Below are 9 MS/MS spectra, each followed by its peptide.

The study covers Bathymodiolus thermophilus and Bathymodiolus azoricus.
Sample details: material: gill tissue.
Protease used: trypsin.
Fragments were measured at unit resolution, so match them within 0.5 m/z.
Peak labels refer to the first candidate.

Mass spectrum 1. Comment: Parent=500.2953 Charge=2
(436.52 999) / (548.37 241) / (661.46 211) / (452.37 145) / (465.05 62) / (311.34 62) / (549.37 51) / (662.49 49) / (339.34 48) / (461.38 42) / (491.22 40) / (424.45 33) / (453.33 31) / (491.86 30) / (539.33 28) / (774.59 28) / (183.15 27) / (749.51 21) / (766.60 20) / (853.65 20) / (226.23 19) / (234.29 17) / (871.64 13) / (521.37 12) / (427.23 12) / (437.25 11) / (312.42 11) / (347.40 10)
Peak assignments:
234.29 y2+ +SK
347.40 y3+ +L
461.38 y4+ +N
548.37 y5+ +S
661.46 y6+ +L
774.59 y7+ +I
436.52 y8++ +P
465.05 y9++ +G
226.23 b3+ +AGP
339.34 b4+ +I
452.37 b5+ +L
539.33 b6+ +S
766.60 b8+ +NL
521.37 b6-H2O+
749.51 b8-NH3+
311.34 a4+
424.45 a5+
453.33 b5+ isotope
549.37 y5+ isotope
662.49 y6+ isotope
Peptide call: AGPILSNLSK (99%)
Modified residues: none | Monoisotopic mass: 998.5760 Da | Mass error: +0.0 ppm | Share of listed intensity explained: 93% | Bond coverage: 8 of 9 | Neutral mass: 998.576 Da

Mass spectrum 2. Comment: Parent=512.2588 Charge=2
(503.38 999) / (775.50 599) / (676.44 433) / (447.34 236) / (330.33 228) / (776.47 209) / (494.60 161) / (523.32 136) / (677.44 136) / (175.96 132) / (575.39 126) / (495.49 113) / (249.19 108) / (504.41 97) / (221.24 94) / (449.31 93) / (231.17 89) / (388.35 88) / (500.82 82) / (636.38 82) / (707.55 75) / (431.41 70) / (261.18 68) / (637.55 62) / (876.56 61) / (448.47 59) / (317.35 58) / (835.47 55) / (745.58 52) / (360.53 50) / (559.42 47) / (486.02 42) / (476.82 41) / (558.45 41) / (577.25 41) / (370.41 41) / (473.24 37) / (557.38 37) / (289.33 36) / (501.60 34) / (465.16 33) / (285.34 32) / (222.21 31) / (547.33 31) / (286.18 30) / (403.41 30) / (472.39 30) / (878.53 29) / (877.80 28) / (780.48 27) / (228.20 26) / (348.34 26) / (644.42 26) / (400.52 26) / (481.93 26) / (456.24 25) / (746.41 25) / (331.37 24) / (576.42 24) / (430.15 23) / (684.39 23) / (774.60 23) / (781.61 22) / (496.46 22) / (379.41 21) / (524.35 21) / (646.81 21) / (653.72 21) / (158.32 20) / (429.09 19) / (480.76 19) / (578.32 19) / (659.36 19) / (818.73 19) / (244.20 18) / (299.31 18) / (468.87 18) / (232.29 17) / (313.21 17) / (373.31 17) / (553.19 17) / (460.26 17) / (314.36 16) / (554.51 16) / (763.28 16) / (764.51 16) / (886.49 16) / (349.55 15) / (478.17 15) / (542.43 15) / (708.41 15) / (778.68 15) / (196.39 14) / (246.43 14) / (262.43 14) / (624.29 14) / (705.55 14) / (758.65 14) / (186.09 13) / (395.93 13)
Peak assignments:
261.18 y2+ +NK
447.34 y4+ +GE
575.39 y5+ +Q
676.44 y6+ +T
775.50 y7+ +V
388.35 y7++
876.56 y8+ +T
249.19 b2+ +FT
348.34 b3+ +V
449.31 b4+ +T
557.38 y5-H2O+
558.45 y5-NH3+
231.17 b2-H2O+
330.33 b3-H2O+
431.41 b4-H2O+
559.42 b5-H2O+
221.24 a2+
503.38 parent-H2O++
448.47 y4+ isotope
576.42 y5+ isotope
677.44 y6+ isotope
776.47 y7+ isotope
Peptide call: FTVTQGENK (99%)
Modified residues: none | Monoisotopic mass: 1022.5033 Da | Mass error: -0.2 ppm | Share of listed intensity explained: 60% | Bond coverage: 6 of 8 | Neutral mass: 1022.503 Da

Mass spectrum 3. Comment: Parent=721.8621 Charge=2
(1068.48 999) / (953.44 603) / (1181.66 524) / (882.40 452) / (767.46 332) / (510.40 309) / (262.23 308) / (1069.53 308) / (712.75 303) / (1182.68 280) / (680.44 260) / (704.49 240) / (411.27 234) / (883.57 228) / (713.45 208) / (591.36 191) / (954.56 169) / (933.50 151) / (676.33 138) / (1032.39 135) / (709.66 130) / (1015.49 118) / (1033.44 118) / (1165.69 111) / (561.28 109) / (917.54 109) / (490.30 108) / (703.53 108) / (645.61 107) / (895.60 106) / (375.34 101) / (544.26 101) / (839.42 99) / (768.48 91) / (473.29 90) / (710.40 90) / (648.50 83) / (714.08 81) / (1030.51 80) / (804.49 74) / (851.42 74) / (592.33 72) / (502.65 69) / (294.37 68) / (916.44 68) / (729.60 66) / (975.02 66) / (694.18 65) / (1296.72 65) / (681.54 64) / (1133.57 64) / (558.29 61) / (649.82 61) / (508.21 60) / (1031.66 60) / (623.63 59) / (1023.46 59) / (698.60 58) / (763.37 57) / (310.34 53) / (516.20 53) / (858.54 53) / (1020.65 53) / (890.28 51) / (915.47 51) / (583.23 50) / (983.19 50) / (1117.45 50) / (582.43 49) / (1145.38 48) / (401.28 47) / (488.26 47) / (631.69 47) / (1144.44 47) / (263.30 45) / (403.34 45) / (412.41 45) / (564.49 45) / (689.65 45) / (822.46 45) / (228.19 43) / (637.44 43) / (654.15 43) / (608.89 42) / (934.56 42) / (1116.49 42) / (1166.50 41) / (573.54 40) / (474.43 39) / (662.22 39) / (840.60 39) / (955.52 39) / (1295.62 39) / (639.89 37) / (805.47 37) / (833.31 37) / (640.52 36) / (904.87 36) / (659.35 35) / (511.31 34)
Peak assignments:
310.34 y2+ +YK
411.27 y3+ +T
510.40 y4+ +V
680.44 y6+ +GI
767.46 y7+ +S
882.40 y8+ +D
953.44 y9+ +A
1068.48 y10+ +D
1181.66 y11+ +I
591.36 y11++
1295.62 y12+ +N
648.50 y12++
262.23 b2+ +FN
375.34 b3+ +I
490.30 b4+ +D
561.28 b5+ +A
676.33 b6+ +D
763.37 b7+ +S
933.50 b9+ +GI
1032.39 b10+ +V
1133.57 b11+ +T
1296.72 b12+ +Y
473.29 b4-NH3+
544.26 b5-NH3+
659.35 b6-NH3+
915.47 b9-H2O+
916.44 b9-NH3+
1015.49 b10-NH3+
1116.49 b11-NH3+
712.75 parent-H2O++
412.41 y3+ isotope
474.43 b4-NH3+ isotope
511.31 y4+ isotope
681.54 y6+ isotope
768.48 y7+ isotope
883.57 y8+ isotope
934.56 b9+ isotope
954.56 y9+ isotope
1069.53 y10+ isotope
1182.68 y11+ isotope
Peptide call: FNIDADSGIVTYK (99%)
Modified residues: none | Monoisotopic mass: 1441.7089 Da | Mass error: +0.5 ppm | Share of listed intensity explained: 65% | Bond coverage: 11 of 12 | Neutral mass: 1441.710 Da

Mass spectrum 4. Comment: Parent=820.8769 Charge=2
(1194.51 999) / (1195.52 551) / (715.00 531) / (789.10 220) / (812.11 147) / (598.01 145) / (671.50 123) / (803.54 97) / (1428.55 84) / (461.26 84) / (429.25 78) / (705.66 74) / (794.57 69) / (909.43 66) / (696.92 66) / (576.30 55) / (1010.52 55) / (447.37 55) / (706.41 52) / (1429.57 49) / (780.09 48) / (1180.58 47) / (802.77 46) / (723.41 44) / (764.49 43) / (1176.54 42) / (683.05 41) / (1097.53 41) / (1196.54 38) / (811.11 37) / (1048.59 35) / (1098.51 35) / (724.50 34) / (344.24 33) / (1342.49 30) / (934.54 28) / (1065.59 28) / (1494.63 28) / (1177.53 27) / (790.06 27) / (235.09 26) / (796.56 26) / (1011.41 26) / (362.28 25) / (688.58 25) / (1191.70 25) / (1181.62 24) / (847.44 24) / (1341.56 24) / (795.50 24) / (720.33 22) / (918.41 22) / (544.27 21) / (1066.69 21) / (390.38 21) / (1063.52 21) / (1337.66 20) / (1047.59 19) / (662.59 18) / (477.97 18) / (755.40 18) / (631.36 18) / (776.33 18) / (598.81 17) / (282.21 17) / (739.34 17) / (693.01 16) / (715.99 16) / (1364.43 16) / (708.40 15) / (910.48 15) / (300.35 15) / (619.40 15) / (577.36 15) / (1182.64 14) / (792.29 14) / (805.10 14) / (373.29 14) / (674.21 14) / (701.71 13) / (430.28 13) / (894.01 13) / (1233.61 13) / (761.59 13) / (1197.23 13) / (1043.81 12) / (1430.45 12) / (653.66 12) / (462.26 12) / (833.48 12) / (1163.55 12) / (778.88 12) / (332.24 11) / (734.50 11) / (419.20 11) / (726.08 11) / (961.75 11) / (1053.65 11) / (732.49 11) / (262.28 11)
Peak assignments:
390.38 y3+ +QDK
461.26 y4+ +A
576.30 y5+ +D
723.41 y6+ +F
909.43 y8+ +DA
1010.52 y9+ +T
1097.53 y10+ +S
1194.51 y11+ +P
598.01 y11++
1341.56 y12+ +M[+15.9949]
671.50 y12++
1428.55 y13+ +S
715.00 y13++
764.49 y14++ +V
447.37 b4+
544.27 b5+ +P
847.44 b8+ +STD
918.41 b9+ +A
1065.59 b10+ +F
1180.58 b11+ +D
1494.63 b14+ +AQD
1176.54 y11-H2O+
429.25 b4-H2O+
812.11 parent-H2O++
430.28 b4-H2O+ isotope
462.26 y4+ isotope
577.36 y5+ isotope
910.48 y8+ isotope
1011.41 y9+ isotope
1066.69 b10+ isotope
1098.51 y10+ isotope
1181.62 b11+ isotope
1195.52 y11+ isotope
1429.57 y13+ isotope
Peptide call: IVSM[+15.9949]PSTDAFDAQDK (99%)
Modified residues: oxidation on M4 | Monoisotopic mass: 1639.7400 Da | Mass error: -0.4 ppm | Share of listed intensity explained: 67% | Bond coverage: 13 of 14 | Neutral mass: 1639.739 Da

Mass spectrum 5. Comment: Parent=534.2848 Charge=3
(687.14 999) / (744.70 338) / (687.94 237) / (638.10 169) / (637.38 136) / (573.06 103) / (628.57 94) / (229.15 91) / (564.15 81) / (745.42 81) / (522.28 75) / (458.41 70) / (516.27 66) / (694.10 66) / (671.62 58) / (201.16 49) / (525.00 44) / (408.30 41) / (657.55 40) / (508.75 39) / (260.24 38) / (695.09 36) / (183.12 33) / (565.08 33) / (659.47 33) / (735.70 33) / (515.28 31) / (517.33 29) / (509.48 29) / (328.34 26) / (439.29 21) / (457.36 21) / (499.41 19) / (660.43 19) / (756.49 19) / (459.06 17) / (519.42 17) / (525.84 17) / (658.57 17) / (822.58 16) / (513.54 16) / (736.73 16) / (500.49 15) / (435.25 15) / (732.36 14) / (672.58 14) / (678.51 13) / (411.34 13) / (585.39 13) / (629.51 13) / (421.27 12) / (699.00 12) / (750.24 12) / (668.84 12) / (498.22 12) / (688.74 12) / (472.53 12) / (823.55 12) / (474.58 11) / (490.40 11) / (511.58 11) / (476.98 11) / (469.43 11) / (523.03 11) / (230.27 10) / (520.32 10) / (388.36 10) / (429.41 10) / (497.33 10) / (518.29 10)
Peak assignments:
260.24 y2+ +IK
657.55 y5+ +HME
508.75 y8++ +FIV
573.06 y9++ +Q
637.38 y10++ +E
687.14 y11++ +V
744.70 y12++ +D
229.15 b2+ +LD
328.34 b3+ +V
457.36 b4+ +E
671.62 b11++
628.57 y10-H2O++
439.29 b4-H2O+
201.16 a2+
564.15 y9-H2O++ or y9-NH3++
658.57 y5+ isotope
Peptide call: LDVEQFIVHMEIK (99%)
Modified residues: none | Monoisotopic mass: 1599.8331 Da | Mass error: -0.3 ppm | Share of listed intensity explained: 57% | Bond coverage: 7 of 12 | Neutral mass: 1599.833 Da

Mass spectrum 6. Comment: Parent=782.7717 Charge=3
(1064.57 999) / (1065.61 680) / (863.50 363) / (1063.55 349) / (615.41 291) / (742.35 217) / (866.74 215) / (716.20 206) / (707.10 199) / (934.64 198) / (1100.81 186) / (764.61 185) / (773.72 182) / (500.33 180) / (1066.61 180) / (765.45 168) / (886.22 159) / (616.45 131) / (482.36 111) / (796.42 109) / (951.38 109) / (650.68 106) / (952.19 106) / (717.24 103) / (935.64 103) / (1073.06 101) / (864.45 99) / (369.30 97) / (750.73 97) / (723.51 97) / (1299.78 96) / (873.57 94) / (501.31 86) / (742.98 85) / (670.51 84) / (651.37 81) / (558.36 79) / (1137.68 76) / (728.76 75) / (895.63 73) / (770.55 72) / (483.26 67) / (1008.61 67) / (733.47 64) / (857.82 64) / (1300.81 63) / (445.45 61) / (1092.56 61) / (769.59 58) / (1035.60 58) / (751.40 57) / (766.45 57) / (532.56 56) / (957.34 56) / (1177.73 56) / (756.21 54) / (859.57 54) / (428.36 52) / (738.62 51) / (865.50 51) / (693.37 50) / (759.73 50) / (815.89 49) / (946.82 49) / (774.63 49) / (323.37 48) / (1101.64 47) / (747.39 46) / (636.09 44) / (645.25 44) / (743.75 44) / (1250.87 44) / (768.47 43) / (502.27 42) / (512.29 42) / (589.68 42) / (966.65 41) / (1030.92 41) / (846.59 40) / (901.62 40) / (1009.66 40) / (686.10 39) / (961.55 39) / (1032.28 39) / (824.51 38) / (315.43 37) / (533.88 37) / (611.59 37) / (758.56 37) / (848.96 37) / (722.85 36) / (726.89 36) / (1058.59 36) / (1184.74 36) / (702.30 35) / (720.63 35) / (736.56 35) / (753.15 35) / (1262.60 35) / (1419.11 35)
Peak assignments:
558.36 y5+
615.41 y6+ +G
716.20 y7+ +T
863.50 y8+ +F
934.64 y9+ +A
1032.28 y19++
512.29 b5+
873.57 b8+ +TM[+15.9949]L
1184.74 b11+ +PTL
1299.78 b12+ +D
650.68 b12++
707.10 b13++ +I
866.74 b16++ +AFT
951.38 b18++ +GL
1100.81 b21++ +NIA
886.22 b17-H2O++
369.30 a4+
742.35 b7-H2O+ or b14++
616.45 y6+ isotope
717.24 y7+ isotope
864.45 y8+ isotope
935.64 y9+ isotope
1300.81 b12+ isotope
Peptide call: AIVIDTM[+15.9949]LPTLDIAFTGLNIAK (99%)
Modified residues: oxidation on M7 | Monoisotopic mass: 2345.2916 Da | Mass error: +0.7 ppm | Share of listed intensity explained: 32% | Bond coverage: 12 of 21 | Neutral mass: 2345.293 Da

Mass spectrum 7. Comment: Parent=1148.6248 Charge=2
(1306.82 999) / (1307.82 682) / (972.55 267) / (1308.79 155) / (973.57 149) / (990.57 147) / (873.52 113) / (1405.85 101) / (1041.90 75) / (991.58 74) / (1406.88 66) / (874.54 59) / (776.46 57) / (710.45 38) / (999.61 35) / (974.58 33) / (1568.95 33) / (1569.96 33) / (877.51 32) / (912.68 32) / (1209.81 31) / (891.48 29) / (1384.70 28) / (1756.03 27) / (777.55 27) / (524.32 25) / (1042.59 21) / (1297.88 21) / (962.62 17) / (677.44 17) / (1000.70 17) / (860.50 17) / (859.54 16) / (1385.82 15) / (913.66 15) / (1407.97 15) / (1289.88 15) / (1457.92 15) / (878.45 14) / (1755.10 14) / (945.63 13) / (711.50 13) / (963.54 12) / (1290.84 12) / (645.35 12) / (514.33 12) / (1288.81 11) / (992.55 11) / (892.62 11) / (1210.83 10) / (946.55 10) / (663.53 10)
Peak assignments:
912.68 y8+
999.61 y9+ +S
1209.81 y11+ +PL
1306.82 y12+ +P
1405.85 y13+ +V
1568.95 y14+ +Y
1041.90 y18++
891.48 b7+
990.57 b8+ +V
1297.88 b11+ +PPL
1384.70 b12+ +S
1288.81 y12-H2O+
524.32 b5-H2O+
710.45 b6-H2O+
873.52 b7-H2O+
972.55 b8-H2O+
711.50 b6-H2O+ isotope
874.54 b7-H2O+ isotope
892.62 b7+ isotope
913.66 y8+ isotope
973.57 b8-H2O+ isotope
991.58 b8+ isotope
1000.70 y9+ isotope
1210.83 y11+ isotope
1307.82 y12+ isotope
1385.82 b12+ isotope
1406.88 y13+ isotope
1569.96 y14+ isotope
Peptide call: TLPMVWYVPPLSPIQNAIEK (90%)
Modified residues: none | Monoisotopic mass: 2295.2337 Da | Mass error: +0.6 ppm | Share of listed intensity explained: 84% | Bond coverage: 7 of 19 | Neutral mass: 2295.235 Da

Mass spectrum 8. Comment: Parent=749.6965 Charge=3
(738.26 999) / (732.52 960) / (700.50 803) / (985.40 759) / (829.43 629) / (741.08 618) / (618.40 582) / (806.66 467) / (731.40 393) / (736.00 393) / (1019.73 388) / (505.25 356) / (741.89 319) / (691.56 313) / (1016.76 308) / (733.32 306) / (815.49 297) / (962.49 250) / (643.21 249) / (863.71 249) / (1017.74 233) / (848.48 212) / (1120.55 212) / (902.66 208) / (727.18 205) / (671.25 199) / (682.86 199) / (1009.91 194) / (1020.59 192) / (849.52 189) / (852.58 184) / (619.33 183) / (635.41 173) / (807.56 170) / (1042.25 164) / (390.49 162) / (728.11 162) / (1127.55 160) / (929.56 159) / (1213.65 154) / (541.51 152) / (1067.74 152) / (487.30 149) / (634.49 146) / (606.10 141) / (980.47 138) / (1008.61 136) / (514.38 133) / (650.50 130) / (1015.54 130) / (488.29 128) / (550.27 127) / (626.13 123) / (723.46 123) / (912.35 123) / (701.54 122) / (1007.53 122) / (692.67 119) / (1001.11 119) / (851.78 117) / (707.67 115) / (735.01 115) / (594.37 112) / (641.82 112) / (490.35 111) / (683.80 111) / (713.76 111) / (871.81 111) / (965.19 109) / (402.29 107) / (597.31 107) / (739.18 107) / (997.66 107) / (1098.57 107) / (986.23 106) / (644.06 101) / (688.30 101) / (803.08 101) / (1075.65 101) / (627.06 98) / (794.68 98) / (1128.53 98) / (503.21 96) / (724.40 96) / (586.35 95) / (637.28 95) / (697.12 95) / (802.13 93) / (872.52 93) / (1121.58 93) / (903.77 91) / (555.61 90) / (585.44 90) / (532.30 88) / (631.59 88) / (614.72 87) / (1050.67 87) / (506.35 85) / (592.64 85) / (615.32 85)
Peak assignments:
505.25 y5+
618.40 y6+ +I
848.48 y8+ +VM
962.49 y9+ +N
1120.55 y11+ +TG
738.26 y14++ +HAF
803.08 y15++ +E
852.58 y16++ +V
1016.76 y19++ +NNT
980.47 b9+
1127.55 b10+ +F
700.50 b13++ +TGN
815.49 b15++ +VM
929.56 b17++ +ID
965.19 b18++ +A
1015.54 b19++ +T
731.40 y7-H2O+
741.08 b14-H2O++
634.49 y12++ or b12-H2O++
643.21 b6+ or b12++
506.35 y5+ isotope
619.33 y6+ isotope
1121.58 y11+ isotope
1128.53 b10+ isotope
Peptide call: VDNNTVEHAFTGNVMIDATAK (99%)
Modified residues: none | Monoisotopic mass: 2246.0637 Da | Mass error: +1.7 ppm | Share of listed intensity explained: 34% | Bond coverage: 13 of 20 | Neutral mass: 2246.068 Da

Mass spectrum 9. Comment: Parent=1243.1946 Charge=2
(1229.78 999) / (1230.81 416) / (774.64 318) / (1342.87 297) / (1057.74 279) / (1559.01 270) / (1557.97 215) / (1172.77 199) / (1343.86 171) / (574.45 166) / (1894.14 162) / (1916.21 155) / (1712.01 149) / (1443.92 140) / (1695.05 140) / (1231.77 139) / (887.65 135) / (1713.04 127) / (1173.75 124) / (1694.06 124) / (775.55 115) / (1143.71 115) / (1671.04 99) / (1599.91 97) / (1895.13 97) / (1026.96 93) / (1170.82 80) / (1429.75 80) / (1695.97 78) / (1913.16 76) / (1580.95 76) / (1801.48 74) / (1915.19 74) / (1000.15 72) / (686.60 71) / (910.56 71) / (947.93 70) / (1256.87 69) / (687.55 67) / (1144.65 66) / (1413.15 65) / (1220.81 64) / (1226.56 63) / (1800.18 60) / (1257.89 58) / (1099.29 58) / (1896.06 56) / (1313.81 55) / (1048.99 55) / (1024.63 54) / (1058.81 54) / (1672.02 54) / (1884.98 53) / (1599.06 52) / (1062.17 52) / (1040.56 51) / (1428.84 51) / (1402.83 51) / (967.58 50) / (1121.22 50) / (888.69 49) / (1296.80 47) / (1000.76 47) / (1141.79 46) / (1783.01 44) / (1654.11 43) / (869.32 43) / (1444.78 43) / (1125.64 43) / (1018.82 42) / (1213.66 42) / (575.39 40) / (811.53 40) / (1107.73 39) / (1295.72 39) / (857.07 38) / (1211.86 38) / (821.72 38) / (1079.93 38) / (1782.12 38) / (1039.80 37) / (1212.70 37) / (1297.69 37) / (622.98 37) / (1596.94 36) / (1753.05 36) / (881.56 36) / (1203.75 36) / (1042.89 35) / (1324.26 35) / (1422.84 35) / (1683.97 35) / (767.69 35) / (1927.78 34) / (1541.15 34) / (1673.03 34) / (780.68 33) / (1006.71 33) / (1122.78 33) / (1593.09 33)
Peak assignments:
574.45 y6+
687.55 y7+ +I
774.64 y8+ +S
887.65 y9+ +I
1000.76 y10+ +L
1057.74 y11+ +G
1172.77 y12+ +D
1229.78 y13+ +G
1342.87 y14+ +L
1443.92 y15+ +T
1557.97 y16+ +N
1671.04 y17+ +L
1800.18 y18+ +E
1915.19 y19+ +D
1143.71 b11+
1256.87 b12+ +L
1313.81 b13+ +G
1428.84 b14+ +D
1599.06 b16+ +GL
1712.01 b17+ +I
1039.80 y11-H2O+
1211.86 y13-H2O+
1654.11 y17-NH3+
910.56 b9-H2O+
1024.63 b10-H2O+
1125.64 b11-H2O+
1295.72 b13-H2O+
1296.80 b13-NH3+
1580.95 b16-H2O+
1694.06 b17-H2O+
1695.05 b17-NH3+
1894.14 b19-H2O+
1683.97 a17+
575.39 y6+ isotope
775.55 y8+ isotope
888.69 y9+ isotope
1058.81 y11+ isotope
1144.65 b11+ isotope
1173.75 y12+ isotope
1230.81 y13+ isotope
1257.89 b12+ isotope
1297.69 b13-NH3+ isotope
1343.86 y14+ isotope
1444.78 y15+ isotope
1672.02 y17+ isotope
1695.97 b17-NH3+ isotope
1713.04 b17+ isotope
1895.13 b19-H2O+ isotope
Peptide call: VSALTVDELNTLGDGLISISAVAVK (99%)
Modified residues: none | Monoisotopic mass: 2484.3687 Da | Mass error: +2.4 ppm | Share of listed intensity explained: 67% | Bond coverage: 14 of 24 | Neutral mass: 2484.375 Da